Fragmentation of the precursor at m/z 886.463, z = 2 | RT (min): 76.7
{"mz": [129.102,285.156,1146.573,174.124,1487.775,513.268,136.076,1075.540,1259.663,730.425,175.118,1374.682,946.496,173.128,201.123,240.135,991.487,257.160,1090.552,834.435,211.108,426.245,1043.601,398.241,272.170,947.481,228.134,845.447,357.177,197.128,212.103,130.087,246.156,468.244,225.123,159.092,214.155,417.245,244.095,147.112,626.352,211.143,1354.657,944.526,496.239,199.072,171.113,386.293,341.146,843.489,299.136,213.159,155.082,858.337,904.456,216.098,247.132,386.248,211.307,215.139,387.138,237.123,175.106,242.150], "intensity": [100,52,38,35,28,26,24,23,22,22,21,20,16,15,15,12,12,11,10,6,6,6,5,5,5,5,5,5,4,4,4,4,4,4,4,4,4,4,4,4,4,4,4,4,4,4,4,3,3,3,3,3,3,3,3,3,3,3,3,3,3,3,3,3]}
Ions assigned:
y1 +R: 175.12
y2 +A: 246.16
y7: 730.43
y8 +D: 845.45
y9 +T: 946.50
y10 +E: 1075.54
y11 +A: 1146.57
y12 +L: 1259.66
y13 +D: 1374.68
y14 +L: 1487.78
b2 +[+57.0215]-VQ: 285.16
b3 +L: 398.24
b4 +D: 513.27
b5 +L: 626.35
b4-NH3: 496.24
a1: 129.10
a2: 257.16
int(VA): 171.11
int(LS-CO): 173.13
int(LS): 201.12
int(QL-CO): 214.16
int(SQ): 216.10
int(GVA): 228.13
int(QL): 242.15
int(QLD): 357.18
Peptide call: [+57.0215]-VQLDLAETDLSQGVAR
How sure: leaning, 70%
Runners-up: none close
Measured neutral mass: 1770.911 Da

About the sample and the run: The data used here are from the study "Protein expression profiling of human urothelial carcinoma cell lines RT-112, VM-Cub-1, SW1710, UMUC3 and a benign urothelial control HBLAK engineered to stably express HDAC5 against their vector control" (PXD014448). Derived from Homo sapiens. Sample details: strain: HBLAK; material: cultured cells; genotype: empty vector control; health: benign urothelial; medium: CnT-Prime epithelial culture medium. The peptides come from proteins digested with trypsin. For these measurements the instrument was Q Exactive and fragmentation was done by HCD.